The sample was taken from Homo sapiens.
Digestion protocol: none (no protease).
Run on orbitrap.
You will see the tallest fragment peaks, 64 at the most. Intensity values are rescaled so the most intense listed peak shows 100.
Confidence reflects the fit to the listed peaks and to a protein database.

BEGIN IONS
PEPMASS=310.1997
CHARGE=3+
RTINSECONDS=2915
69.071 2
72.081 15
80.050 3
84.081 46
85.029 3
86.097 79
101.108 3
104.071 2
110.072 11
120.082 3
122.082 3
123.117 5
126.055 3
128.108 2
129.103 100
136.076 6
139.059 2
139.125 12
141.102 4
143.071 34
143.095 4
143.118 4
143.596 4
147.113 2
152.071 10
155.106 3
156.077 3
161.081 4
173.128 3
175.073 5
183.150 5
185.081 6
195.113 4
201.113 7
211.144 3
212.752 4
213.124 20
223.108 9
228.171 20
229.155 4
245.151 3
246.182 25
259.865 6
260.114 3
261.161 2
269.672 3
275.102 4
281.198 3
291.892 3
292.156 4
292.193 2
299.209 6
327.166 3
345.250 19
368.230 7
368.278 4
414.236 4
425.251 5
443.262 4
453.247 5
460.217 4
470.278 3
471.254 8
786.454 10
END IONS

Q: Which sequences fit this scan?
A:
- KVADGLVKV | 99%

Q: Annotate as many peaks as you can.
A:
y2+ +KV: 246.182
y3+ +V: 345.250
y3++: 173.128
b2+ +KV: 228.171
b3+ +A: 299.209
b4+ +D: 414.236
b5+ +G: 471.254
y2-NH3+: 229.155
b2-NH3+: 211.144
b3-H2O+: 281.198
b3-H2O++: 141.102
b5-H2O+: 453.247
a1+: 101.108
a5+: 443.262
Imm-V: 72.081
Imm-K-NH3: 84.081
Imm-L/I: 86.097

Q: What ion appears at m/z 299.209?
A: You are looking at b3+ at m/z 299.209, which corresponds to the first 3 residues (KVA), charge 1+.

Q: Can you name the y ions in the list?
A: y2 and y3.

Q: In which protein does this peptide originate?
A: Dynactin subunit 3 (DCTN3, O75935), residues 32 to 40.